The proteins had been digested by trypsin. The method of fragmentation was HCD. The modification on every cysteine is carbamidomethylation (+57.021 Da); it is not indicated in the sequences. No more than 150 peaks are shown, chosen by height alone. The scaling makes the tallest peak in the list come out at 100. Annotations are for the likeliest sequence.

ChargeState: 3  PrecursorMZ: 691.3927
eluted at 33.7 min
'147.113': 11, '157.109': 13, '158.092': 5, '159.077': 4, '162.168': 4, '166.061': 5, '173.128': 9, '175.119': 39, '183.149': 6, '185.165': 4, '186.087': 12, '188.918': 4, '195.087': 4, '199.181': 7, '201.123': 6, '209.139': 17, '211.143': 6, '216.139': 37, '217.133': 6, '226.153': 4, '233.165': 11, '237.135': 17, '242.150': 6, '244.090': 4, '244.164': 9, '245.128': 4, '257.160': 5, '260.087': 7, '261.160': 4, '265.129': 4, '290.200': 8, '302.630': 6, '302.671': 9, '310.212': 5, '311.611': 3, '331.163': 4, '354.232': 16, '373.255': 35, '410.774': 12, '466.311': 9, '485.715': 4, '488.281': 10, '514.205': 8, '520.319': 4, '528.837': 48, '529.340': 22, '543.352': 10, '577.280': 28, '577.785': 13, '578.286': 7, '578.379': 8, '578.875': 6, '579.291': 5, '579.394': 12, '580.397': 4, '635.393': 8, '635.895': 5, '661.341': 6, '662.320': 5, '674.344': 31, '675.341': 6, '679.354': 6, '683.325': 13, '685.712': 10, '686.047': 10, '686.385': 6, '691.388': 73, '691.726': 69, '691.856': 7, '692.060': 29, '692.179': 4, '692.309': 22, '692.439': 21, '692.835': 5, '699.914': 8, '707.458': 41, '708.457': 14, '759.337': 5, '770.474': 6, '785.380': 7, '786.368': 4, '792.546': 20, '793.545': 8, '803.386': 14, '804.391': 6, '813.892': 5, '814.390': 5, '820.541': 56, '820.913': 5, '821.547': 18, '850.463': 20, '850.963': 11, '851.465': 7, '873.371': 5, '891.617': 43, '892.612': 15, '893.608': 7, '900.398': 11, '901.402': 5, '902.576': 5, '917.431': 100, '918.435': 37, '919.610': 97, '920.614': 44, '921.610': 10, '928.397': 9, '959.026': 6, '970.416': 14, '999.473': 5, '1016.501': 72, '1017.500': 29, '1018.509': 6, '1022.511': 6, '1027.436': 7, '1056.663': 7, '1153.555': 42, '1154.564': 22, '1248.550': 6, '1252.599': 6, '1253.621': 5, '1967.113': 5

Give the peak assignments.
175.119 -> y1 +R, 373.255 -> y3 +VV, 488.281 -> y4 +D, 674.344 -> y6 +GE, 803.386 -> y7 +E, 917.431 -> y8 +N, 1016.501 -> y9 +V, 1153.555 -> y10 +H, 577.280 -> y10++, 466.311 -> b4, 579.394 -> b5 +L, 290.200 -> b5++, 707.458 -> b6 +Q, 354.232 -> b6++, 820.541 -> b7 +L, 410.774 -> b7++, 919.610 -> b8 +V, 1056.663 -> b9 +H, 528.837 -> b9++, 578.379 -> b10++ +V, 635.393 -> b11++ +N, 699.914 -> b12++ +E, 850.463 -> b15++ +GED, 157.109 -> y1-H2O, 158.092 -> y1-NH3, 257.160 -> y2-NH3, 785.380 -> y7-H2O, 786.368 -> y7-NH3, 900.398 -> y8-NH3, 999.473 -> y9-NH3, 237.135 -> b2-NH3, 902.576 -> b8-NH3, 520.319 -> b9-NH3++, 792.546 -> a7, 891.617 -> a8, 685.712 -> p-NH3+++, 691.388 -> p+++, 183.149 -> int PL-CO, 211.143 -> int PL, 242.150 -> int LQ, 310.212 -> int PLV, 529.340 -> b9++ 13C, 577.785 -> y10++ 13C, 578.286 -> y10++ 13C2, 580.397 -> b5 13C, 635.895 -> b11++ 13C, 675.341 -> y6 13C, 686.047 -> p-NH3+++ 13C, 686.385 -> p-NH3+++ 13C2, 691.726 -> p+++ 13C, 692.060 -> p+++ 13C2, 708.457 -> b6 13C, 793.545 -> a7 13C, 804.391 -> y7 13C, 821.547 -> b7 13C, 850.963 -> b15++ 13C, 851.465 -> b15++ 13C2, 901.402 -> y8-NH3 13C, 918.435 -> y8 13C, 920.614 -> b8 13C, 921.610 -> b8 13C2, 1017.500 -> y9 13C, 1018.509 -> y9 13C2, 1154.564 -> y10 13C

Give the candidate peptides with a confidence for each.
RPLVLQLVHVNEGEDVVR 0.99

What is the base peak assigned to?
Assignment for m/z 917.431: y8, i.e. the last 8 residues (NEGEDVVR), charge 1+.